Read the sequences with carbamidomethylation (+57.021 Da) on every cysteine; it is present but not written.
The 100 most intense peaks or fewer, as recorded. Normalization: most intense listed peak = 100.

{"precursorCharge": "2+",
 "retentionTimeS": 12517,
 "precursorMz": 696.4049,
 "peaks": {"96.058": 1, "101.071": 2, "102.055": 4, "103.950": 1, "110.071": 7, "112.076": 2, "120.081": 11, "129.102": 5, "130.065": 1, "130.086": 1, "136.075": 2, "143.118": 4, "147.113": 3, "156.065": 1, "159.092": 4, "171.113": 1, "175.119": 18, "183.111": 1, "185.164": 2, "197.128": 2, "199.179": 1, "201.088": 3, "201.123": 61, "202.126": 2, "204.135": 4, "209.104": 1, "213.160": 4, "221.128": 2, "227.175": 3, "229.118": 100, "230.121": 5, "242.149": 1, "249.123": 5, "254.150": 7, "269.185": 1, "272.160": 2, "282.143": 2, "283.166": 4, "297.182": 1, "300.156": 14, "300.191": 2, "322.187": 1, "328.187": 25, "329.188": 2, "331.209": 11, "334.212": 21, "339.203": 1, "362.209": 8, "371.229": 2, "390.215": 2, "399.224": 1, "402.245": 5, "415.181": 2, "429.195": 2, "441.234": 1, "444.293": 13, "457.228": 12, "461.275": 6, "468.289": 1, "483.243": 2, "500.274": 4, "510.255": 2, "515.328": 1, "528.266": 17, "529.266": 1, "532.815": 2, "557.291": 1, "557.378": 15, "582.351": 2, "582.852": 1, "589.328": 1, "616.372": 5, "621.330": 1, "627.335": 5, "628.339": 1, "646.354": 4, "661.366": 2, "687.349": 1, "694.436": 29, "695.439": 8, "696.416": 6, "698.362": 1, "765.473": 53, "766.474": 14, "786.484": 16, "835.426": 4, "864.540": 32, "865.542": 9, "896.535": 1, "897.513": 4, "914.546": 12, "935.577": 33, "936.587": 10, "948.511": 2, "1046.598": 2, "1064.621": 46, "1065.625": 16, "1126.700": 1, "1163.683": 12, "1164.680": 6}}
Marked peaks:
ion	m/z
E immonium	102.055
H immonium	110.071
internal-AV-CO	143.118
internal-AV	171.113
y1	175.119
internal-LV-CO	185.164
internal-IL-CO	199.179
internal-EA	201.088
a2	201.123
a2 iso1	202.126
internal-AH	209.104
internal-LV	213.160
internal-IL	227.175
b2	229.118
b2 iso1	230.121
internal-AVA	242.149
internal-VEA-H2O	282.143
internal-VEA	300.156
a3	300.191
internal-AHI	322.187
b3	328.187
b3 iso1	329.188
y3	331.209
internal-VEAV	399.224
y4	444.293
b4	457.228
y9^2	468.289
a5	500.274
b5-H2O	510.255
b5	528.266
b5 iso1	529.266
y10^2	532.815
y5	557.378
y11^2	582.351
y11^2 iso1	582.852
b6	627.335
b6 iso1	628.339
y6	694.436
y6 iso1	695.439
y7	765.473
y7 iso1	766.474
b8	835.426
y8	864.540
y8 iso1	865.542
y9	935.577
y9 iso1	936.587
b9	948.511
y10	1064.621
y10 iso1	1065.625
y11	1163.683
y11 iso1	1164.680
Hits:
1. DLVEAVAHILGVR [very high, 99%]
Mods: none
Elemental formula: C62H106N18O18
Theoretical neutral mass: 1390.7932 Da
Cleavages seen: 10 of 12
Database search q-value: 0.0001
Protein: Fatty acid synthase (FASN, H0Z0A4)
Protein positions: 2130-2142
Protein's organism: Taeniopygia guttata
Order not fixed by the main ion series: D1-L2, G11-V12

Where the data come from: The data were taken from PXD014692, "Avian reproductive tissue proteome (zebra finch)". Species of origin: Taeniopygia guttata. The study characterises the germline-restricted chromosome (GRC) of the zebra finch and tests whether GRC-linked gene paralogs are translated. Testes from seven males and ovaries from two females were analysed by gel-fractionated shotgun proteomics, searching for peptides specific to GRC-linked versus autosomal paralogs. Recorded for this sample: run type: fraction series; extract: RIPA buffer protein extract, SDS-PAGE in-gel tryptic digest. The enzyme used for digestion was trypsin. Recorded with HCD fragmentation (instrument: Q Exactive).